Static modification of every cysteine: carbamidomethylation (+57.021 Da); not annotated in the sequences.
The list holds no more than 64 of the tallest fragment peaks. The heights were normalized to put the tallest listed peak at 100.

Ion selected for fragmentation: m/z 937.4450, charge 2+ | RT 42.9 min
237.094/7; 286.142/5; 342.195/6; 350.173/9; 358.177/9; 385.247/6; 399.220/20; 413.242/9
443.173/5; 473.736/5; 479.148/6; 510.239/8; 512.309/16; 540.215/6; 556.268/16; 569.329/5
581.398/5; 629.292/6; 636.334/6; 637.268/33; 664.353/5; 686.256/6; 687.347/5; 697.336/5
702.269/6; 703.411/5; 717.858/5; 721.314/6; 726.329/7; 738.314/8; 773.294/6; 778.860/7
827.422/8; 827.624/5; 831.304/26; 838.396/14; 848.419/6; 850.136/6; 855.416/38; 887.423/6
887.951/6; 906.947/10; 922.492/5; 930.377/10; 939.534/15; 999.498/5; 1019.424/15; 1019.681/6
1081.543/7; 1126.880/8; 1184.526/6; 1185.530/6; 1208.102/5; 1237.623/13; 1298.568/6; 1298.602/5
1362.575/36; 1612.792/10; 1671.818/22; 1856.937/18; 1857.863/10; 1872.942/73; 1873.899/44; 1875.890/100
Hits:
* ILDAVPAGHDFTPLM(ox)TC	80%
* something else	20%
Peak identities: 385.247 is a4 | 413.242 is b4 | 512.309 is b5 | 540.215 is y4 | 637.268 is y5 | 738.314 is y6 | 848.419 is b16^2 | 1237.623 is b12 | 1362.575 is y12

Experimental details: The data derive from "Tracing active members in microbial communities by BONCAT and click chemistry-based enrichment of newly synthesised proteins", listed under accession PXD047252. The study covers Saccharomyces cerevisiae and Escherichia coli str. K-12 substr. W3110. Sample conditions: extract: newly synthesised protein eluate (amino acid-blocked streptavidin beads). Protein digestion was performed with trypsin. Analysis was carried out on Bruker Daltonics timsTOF series.